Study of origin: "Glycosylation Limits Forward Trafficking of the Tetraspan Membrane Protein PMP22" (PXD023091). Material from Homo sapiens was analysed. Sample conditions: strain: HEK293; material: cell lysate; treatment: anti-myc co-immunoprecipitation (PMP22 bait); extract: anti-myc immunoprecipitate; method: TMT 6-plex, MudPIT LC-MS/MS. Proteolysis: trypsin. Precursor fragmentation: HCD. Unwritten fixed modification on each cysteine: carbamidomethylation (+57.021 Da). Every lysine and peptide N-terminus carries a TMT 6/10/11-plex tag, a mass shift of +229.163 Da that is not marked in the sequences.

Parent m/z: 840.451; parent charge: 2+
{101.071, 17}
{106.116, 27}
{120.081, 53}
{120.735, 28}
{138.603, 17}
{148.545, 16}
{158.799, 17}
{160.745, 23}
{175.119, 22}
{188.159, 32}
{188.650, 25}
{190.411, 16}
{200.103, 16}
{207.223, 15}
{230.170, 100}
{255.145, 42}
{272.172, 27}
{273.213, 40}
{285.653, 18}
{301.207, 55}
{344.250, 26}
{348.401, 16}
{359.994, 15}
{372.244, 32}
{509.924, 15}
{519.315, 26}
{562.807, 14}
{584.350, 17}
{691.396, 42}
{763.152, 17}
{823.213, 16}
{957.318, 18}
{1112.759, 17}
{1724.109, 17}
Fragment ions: 101.07 [immonium Q], 120.08 [immonium F], 175.12 [y1], 200.10 [int(AQ)], 230.17 [cleaved tag], 255.15 [y2-NH3], 272.17 [y2], 273.21 [a1], 301.21 [b1], 344.25 [a2], 372.24 [b2], 519.32 [b3], 584.35 [y5], 691.40 [b5]
Putative peptide: AAFTAFEEAQLPR - near certain
Mods: only the fixed ones | Calculated mass: 1678.8882 Da | Explained intensity: 58% | Bonds covered: 7 of 12 | Protein: Coiled-coil domain-containing protein 124 (CCDC124, Q96CT7) | Species: Homo sapiens | Neutral mass: 1678.887 Da